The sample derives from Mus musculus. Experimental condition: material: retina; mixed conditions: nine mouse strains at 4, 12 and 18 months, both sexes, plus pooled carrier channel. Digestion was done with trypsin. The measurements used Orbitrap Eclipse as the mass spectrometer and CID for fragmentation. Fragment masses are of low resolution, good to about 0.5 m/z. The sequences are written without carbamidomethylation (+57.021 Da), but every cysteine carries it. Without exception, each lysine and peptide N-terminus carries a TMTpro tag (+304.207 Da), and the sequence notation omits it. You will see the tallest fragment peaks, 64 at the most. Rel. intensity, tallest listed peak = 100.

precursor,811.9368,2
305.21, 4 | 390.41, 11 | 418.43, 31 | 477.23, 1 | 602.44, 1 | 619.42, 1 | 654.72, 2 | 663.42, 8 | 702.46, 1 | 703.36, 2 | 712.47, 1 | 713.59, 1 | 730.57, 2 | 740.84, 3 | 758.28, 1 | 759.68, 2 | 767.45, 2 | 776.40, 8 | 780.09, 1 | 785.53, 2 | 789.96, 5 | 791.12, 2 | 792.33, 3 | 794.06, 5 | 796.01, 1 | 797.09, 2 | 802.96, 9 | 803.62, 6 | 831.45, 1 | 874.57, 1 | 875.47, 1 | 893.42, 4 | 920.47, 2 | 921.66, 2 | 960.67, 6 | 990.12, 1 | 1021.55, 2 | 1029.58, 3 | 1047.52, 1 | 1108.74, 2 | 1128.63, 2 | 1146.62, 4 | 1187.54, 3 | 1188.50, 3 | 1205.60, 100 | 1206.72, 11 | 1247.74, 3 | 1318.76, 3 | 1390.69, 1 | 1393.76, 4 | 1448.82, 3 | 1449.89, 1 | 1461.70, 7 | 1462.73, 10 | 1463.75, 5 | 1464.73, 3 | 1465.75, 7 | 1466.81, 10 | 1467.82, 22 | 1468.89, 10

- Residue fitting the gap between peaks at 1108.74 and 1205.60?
  The residue mass of proline (P) is 97.05, which matches the gap of 96.86.

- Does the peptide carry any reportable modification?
  No, there is none to report.

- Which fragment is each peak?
  a1 at 390.41; b1 at 418.43; y6 at 663.42; b4 at 730.57; y7 at 792.33; prec-H2O++ at 802.96; y8 at 893.42; b6 at 960.67; b7-H2O at 1029.58; y10 at 1108.74; b8 at 1146.62; y11-H2O at 1187.54; y11 at 1205.60; y11 iso1 at 1206.72; b9 at 1247.74; b11 at 1448.82; b11 iso1 at 1449.89

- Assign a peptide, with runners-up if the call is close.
  LPSQTESVTSNR, probability 99%

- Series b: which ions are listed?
  b1, b4, b6, b8, b9 and b11.

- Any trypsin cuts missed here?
  No.